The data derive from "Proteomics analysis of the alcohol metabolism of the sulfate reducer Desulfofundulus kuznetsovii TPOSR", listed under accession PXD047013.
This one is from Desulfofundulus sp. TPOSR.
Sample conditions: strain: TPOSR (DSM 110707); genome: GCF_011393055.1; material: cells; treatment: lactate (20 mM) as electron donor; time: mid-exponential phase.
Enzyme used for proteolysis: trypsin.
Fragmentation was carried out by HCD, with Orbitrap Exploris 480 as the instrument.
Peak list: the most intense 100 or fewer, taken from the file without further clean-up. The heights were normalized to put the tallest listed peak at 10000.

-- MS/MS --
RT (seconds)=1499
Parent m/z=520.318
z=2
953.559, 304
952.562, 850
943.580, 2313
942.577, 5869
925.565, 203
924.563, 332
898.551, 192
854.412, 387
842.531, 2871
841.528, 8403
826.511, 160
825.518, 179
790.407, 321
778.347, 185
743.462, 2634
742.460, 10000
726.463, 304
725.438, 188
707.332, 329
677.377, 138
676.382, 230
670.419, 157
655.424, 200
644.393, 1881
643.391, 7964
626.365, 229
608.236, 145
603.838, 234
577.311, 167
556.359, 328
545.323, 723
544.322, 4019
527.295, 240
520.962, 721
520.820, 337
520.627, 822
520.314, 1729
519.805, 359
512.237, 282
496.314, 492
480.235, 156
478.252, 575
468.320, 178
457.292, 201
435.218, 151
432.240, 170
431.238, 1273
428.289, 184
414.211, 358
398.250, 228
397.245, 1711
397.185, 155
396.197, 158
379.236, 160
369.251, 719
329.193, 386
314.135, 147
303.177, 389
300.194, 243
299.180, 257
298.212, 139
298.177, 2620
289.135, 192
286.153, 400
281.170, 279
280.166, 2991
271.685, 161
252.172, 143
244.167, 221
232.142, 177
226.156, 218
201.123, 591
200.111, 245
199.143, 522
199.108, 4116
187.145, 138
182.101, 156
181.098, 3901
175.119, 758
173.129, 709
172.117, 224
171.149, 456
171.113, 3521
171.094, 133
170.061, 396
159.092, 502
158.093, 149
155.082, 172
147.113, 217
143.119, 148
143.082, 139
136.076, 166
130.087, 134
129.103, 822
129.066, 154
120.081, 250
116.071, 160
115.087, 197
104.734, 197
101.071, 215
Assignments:
y6	742.46
y7	841.53
y5	643.39
y8	942.58
b2	199.11
y4	544.32
b2-H2O	181.10
a2	171.11
b3-H2O	280.17
y7 iso1	842.53
y6 iso1	743.46
b3	298.18
y8 iso1	943.58
y5 iso1	644.39
b4	397.25
y3	431.24
y1	175.12
y4 iso1	545.32
a4	369.25
TV-CO internal	173.13
TV internal	201.12
VV internal	199.14
b5	496.31
VV-CO internal	171.15
y2-NH3	286.15
y2	303.18
y3-NH3	414.21
y8-H2O	924.56
b3-H2O iso1	281.17
b3 iso1	299.18
b2 iso1	200.11
TVV internal	300.19
y4-NH3	527.30
y5-NH3	626.37
b4 iso1	398.25
a2 iso1	172.12
imm. Q	101.07
y8-H2O iso1	925.57
y6-NH3	725.44
a5	468.32
y3 iso1	432.24
b4-H2O	379.24
b2-H2O iso1	182.10
y1-NH3	158.09
VVV internal	298.21
Possible sequences:
1. PTVVVIQQR - 99%
Modified residues: none
Molecular formula: C46H82N14O13
Theoretical neutral mass: 1038.6186 Da
Matched intensity: 82%
Residues the ladder does not order: none